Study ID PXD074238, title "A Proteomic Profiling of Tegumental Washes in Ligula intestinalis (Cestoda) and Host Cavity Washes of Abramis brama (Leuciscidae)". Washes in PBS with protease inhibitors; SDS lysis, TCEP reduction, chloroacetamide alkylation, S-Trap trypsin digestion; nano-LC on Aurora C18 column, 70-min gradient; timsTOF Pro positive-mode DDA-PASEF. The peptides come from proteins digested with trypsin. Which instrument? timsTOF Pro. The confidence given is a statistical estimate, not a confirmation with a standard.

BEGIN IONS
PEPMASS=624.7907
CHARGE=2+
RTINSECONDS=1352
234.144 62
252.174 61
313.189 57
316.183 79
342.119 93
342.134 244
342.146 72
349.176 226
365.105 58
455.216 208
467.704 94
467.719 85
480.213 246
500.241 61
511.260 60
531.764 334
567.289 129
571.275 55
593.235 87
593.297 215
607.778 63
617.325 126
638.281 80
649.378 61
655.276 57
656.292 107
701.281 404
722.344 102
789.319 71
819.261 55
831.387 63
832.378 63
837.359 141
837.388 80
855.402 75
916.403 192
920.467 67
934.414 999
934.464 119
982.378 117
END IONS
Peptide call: DAKPEDLMDSK
Match probability: 0.70
Lower-ranked matches: DAKPDELMDSK, 0.20
The evidence is split between these peptides.
Measured neutral mass: 1247.567 Da
Marked peaks for the first candidate: y2 at 234.144, internal PED at 342.134, y3 at 349.176, internal PEDL at 455.216, y8²⁺ at 467.719, y4 at 480.213, y9²⁺ at 531.764, y10²⁺ at 567.289, y5 at 593.297, b6-H2O at 638.281, b6 at 656.292, internal PEDLMD at 701.281, y7 at 837.359, y8-H2O at 916.403, y8 at 934.414